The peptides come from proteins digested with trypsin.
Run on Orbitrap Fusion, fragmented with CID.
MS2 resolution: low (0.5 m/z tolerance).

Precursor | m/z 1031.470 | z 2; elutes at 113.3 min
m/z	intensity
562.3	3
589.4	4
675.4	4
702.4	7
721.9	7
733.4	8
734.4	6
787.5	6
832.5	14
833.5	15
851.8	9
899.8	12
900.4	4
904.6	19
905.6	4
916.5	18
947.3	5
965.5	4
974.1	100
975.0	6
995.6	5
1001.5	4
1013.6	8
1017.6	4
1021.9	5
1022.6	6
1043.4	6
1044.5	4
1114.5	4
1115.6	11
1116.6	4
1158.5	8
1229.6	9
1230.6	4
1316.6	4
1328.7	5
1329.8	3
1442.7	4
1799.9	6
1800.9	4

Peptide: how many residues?
The peptide has 15 residues.

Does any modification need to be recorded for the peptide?
Yes; a TMTpro tag on the N-terminus.

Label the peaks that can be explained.
589.4	b2
702.4	b3
721.9	b10^2
787.5	b11^2
833.5	b4
851.8	b12^2
904.6	b5
905.6	b5 M+1
916.5	b13^2
947.3	y8
974.1	b14^2
1001.5	b6
1022.6	parent-H2O^2
1043.4	y9-H2O
1044.5	y9-H2O M+1
1115.6	b7
1116.6	b7 M+1
1158.5	y10
1229.6	y11
1230.6	y11 M+1
1442.7	b10

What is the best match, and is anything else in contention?
  [TMTpro]-HFIMAPNPDDMEEDP [secure]

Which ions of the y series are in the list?
y8, y10 and y11.

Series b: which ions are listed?
b2, b3, b4, b5, b6, b7, b10, b11, b12, b13 and b14.

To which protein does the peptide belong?
Serine/threonine-protein kinase D3 (PRKD3, O94806), residues 876 to 890.

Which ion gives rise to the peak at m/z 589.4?
You are looking at b2 at m/z 589.4, which corresponds to the first 2 residues (HF), charge 1+.